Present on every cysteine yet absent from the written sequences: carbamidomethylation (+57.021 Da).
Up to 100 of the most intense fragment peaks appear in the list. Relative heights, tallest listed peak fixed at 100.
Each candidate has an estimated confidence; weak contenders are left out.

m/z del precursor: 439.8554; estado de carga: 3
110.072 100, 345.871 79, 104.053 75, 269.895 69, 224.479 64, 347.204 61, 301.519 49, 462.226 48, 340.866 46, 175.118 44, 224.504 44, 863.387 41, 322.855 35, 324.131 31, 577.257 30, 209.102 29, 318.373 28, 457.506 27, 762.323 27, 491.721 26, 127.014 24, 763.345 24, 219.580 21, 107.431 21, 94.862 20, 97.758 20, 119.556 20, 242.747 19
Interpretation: MDAHTNADDATR
Estimated probability: 0.99
Mods: none
Elemental formula: C50H80N18O22S
Monoisotopic mass: 1316.5415 Da
Mass error: +2.2 ppm
Matched intensity: 46%
Bond coverage: 6 of 11
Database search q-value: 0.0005
Protein's organism: Streptomyces peucetius
Order not shown by the fragments: M1-H4, N6-A7, A10-T11
Fragment annotation: 104.053 -> immonium M; 110.072 -> immonium H; 175.118 -> y1; 209.102 -> internal AH; 324.131 -> internal DAH; 347.204 -> y3; 462.226 -> y4; 491.721 -> y9-18^2; 577.257 -> y5; 762.323 -> y7; 863.387 -> y8

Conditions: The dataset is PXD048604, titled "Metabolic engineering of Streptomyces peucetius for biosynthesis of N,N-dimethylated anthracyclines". Sample: Streptomyces peucetius subsp. caesius. The enzyme used for digestion was trypsin. Fragmentation was carried out by HCD, with Q Exactive HF as the instrument.